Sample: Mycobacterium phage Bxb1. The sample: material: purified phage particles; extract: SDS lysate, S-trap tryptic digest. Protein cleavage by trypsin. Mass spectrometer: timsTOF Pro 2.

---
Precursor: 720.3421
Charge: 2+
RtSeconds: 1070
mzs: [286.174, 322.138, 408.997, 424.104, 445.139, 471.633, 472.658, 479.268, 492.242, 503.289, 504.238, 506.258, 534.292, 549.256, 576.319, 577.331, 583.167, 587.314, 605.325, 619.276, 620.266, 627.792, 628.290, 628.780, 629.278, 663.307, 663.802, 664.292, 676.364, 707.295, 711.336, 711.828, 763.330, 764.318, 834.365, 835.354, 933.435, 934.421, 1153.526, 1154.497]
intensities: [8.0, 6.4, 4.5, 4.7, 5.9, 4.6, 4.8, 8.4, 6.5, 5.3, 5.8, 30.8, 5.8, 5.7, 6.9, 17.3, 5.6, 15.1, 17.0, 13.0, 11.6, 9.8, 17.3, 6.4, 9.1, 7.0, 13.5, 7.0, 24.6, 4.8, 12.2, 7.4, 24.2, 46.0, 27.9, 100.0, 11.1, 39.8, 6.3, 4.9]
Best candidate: LATGYVAGSDN(deam)SGAR - highly likely
Molecular formula: C59H94N18O24 | Explained intensity: 69% | Source protein: Minor tail protein gp31 C-terminal domain-containing protein (4, Q9B0B7) | Residues: 314-328 | Species: Mycobacterium phage | Precursor neutral mass: 1438.670 Da | Order taken from the database: D10-R15
Explained peaks: 620.266 = y(6), 707.295 = y(7), 764.318 = y(8), 835.354 = y(9), 934.421 = y(10), 549.256 = y(11)++, 1154.497 = y(12), 628.290 = y(13)++, 663.802 = y(14)++, 286.174 = b(3), 506.258 = b(5), 605.325 = b(6), 676.364 = b(7), 619.276 = y(13)-H2O++, 587.314 = b(6)-H2O, 577.331 = a(6), 711.336 = precursor-H2O++, 711.828 = precursor-NH3++, 322.138 = int TGY